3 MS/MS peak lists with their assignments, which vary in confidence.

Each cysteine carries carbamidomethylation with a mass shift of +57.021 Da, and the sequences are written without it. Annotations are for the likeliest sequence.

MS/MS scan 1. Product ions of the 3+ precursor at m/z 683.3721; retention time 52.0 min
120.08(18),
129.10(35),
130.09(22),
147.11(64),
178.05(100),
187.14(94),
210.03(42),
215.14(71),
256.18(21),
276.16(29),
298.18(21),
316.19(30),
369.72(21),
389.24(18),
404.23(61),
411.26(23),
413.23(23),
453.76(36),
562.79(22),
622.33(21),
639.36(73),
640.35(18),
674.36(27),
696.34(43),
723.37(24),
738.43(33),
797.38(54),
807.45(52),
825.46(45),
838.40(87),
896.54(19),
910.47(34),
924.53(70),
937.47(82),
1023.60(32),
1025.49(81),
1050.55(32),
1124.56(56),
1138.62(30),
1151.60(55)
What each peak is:
ion	m/z
y1	147.11
y2	276.16
y3	389.24
y11++	674.36
b2	215.14
y1-H2O	129.10
y1-NH3	130.09
a2	187.14
Candidate peptides:
- TIVSTAQISESRQTR[Deamidated]IEK: 45%
- TIVSTAQISESRQ[Deamidated]TRIEK: 25%
The fragments leave the site open.
Observed mass: 2047.094 Da

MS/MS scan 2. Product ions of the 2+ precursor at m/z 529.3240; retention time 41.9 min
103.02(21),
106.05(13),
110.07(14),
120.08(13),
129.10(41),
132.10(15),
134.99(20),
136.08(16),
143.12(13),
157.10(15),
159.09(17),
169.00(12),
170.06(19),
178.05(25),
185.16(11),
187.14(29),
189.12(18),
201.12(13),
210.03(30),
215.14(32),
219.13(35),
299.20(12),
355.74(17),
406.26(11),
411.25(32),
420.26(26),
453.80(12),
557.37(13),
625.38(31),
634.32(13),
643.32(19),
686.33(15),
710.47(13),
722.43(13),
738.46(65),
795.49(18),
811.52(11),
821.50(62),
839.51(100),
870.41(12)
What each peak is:
ion	m/z
y1	106.05
y2	219.13
b5	625.38
b6	738.46
b7	839.51
b7++	420.26
y2-H2O	201.12
b7-H2O	821.50
b7-H2O++	411.25
a6	710.47
a7	811.52
internal LT-CO	187.14
internal LT	215.14
Candidate peptides:
- VQRQLLTLS: 98%
Calculated mass: 1056.6291 Da | Observed mass: 1056.633 Da | Cleavage: one end was not made by the enzyme | Order not fixed by the main ion series: V1-L5

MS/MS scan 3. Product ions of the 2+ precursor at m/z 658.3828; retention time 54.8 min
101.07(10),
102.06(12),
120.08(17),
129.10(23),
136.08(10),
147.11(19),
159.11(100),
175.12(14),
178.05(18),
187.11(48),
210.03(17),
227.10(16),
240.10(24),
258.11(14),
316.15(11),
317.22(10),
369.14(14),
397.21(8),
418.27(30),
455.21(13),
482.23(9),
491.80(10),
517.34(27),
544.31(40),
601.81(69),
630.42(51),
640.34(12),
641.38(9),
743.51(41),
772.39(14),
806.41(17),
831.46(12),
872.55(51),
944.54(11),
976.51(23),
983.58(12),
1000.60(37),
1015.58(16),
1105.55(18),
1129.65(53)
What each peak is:
ion	m/z
y1	147.11
y3	317.22
y4	418.27
y5	517.34
y6	630.42
y7	743.51
y8	872.55
y9	1000.60
y10	1129.65
b2	187.11
b3	316.15
y1-H2O	129.10
y9-NH3	983.58
y9-H2O++	491.80
a2	159.11
internal EQ-H2O	240.10
internal EQ	258.11
immonium Q	101.07
immonium E	102.06
Candidate peptides:
- SVEQEILVTGIK: 99%
Calculated mass: 1314.7395 Da | Observed mass: 1314.751 Da | Cleavage: one end was not made by the enzyme | Order not fixed by the main ion series: S1-V2, G10-I11

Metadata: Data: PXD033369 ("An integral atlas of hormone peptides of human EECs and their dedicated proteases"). organism=Homo sapiens. Experimental condition: genotype: wild type. The peptides come from proteins digested with trypsin. Which instrument? Orbitrap Exploris 480.